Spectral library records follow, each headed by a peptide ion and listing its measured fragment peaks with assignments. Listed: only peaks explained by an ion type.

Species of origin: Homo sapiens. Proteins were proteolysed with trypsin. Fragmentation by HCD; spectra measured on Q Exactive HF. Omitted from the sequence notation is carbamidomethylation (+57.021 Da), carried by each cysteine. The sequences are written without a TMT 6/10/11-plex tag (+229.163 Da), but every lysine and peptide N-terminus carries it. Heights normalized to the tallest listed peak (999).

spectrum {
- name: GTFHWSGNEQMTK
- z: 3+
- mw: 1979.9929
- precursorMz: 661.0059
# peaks
110.0716  836 imm(H), 159.0917  999 imm(W)
230.1704  437 tag ion, 244.0928  25 int(NE)
274.1188  33 int(WS), 287.1917  56 b_1
301.1144  32 int(GNE), 324.1455  32 int(HW)
336.6869  220 b_4 2+, 360.2443  66 a_2
370.2293  29 b_2-H2O, 376.2757  306 y_1
388.2394  264 b_2, 429.7266  101 b_5 2+
464.2374  37 b_6-H2O 2+, 473.2430  78 b_6 2+
477.3236  404 y_2, 492.7488  32 b_7-H2O 2+
501.7538  51 b_7 2+, 507.3132  326 a_3
517.2975  67 b_3-H2O, 535.3080  919 b_3
558.7747  52 b_8 2+, 608.3642  315 y_3
623.2969  56 b_9 2+, 644.3721  443 a_4
672.3668  679 b_4, 719.3959  100 y_4-NH3
736.4225  113 y_4, 830.4521  27 a_5
847.4545  55 y_5-H2O, 858.4459  45 b_5
865.4648  47 y_5, 1036.5299  59 y_7
1106.5358  26 y_8-NH3, 1123.5609  69 y_8
}
Match confidence: very high, 99%

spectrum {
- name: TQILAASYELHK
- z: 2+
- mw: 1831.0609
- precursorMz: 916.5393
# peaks
110.0716  204 imm(H), 136.0758  63 imm(Y)
230.1703  999 tag ion, 251.1504  31 int(LH)
303.2231  110 a_1, 331.2179  222 b_1
376.2758  579 y_1, 431.2820  100 a_2
441.2656  64 b_2-H2O, 459.2764  609 b_2
513.3350  380 y_2, 544.3656  199 a_3
572.3610  420 b_3, 626.4186  211 y_3
657.4500  66 a_4, 685.4446  396 b_4
755.4609  75 y_4, 756.4819  299 b_5
827.5187  215 b_6, 896.5406  67 b_7-H2O
914.5512  166 b_7, 918.5232  56 y_5
1005.5573  131 y_6, 1059.6014  66 b_8-H2O
1076.5930  126 y_7, 1147.6316  153 y_8
1178.6627  31 a_9, 1206.6580  226 b_9
1260.7151  110 y_9, 1319.7418  70 b_10
1456.7988  34 b_11
}
Match confidence: very high, 99%

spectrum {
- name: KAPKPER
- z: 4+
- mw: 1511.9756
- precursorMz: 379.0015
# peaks
112.0873  76 imm(R-NH3), 158.0925  94 y_1-NH3
175.1191  724 y_1, 230.1704  999 tag ion
294.2176  144 b_1 2+, 329.7364  161 b_2 2+
371.5969  201 b_4 3+, 384.1881  144 y_3-NH3
401.2147  194 y_3, 428.2659  116 y_5 2+
446.9621  56 b_6 3+, 463.7850  94 y_6 2+
526.3557  46 int(APK), 587.4290  51 b_1
926.5632  45 y_6
}
Match confidence: high, 90%